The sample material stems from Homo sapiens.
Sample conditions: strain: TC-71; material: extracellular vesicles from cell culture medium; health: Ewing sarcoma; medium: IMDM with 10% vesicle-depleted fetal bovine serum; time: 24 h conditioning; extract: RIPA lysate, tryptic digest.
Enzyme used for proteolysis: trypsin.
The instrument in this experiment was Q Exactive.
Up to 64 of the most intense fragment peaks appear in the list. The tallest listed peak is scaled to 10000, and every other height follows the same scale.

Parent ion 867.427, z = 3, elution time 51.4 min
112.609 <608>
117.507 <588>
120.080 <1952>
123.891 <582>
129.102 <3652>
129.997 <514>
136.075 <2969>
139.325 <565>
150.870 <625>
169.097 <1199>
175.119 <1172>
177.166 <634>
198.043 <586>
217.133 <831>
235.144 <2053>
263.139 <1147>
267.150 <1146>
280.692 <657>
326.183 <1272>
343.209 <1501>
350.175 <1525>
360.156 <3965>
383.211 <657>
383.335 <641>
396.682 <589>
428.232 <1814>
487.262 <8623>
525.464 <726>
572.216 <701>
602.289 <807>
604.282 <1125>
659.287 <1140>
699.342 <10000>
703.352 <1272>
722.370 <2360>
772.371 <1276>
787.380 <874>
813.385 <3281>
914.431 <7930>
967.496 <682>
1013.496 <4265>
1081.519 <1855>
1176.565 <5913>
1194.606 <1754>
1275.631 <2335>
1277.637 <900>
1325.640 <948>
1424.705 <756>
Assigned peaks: 175.119 (y1 +R); 343.209 (y3 +PA); 487.262 (y5 +GS); 602.289 (y6 +D); 699.342 (y7 +P); 350.175 (y7++); 813.385 (y8 +N); 914.431 (y9 +T); 1013.496 (y10 +V); 1176.565 (y11 +Y); 1275.631 (y12 +V); 722.370 (b6); 1081.519 (b9 +PFD); 1194.606 (b10 +L); 1325.640 (b11 +M); 1424.705 (b12 +V); 326.183 (y3-NH3); 267.150 (a2); 169.097 (int. PA); 235.144 (int. VY-CO); 263.139 (int. VY); 360.156 (int. PFD); 428.232 (int. KPAM); 604.282 (int. PFDLM); 659.287 (int. PAMPFD); 703.352 (int. PFDLMV); 120.080 (F immonium); 136.075 (Y immonium)
Putative IDs: {"FFKPAMPFDLMVYVTNPDGSPAR": "99%"}
Mods: none
Chemical formula: C121H178N28O32S2
Explained intensity: 82%
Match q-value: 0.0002
Protein's organism: Bos taurus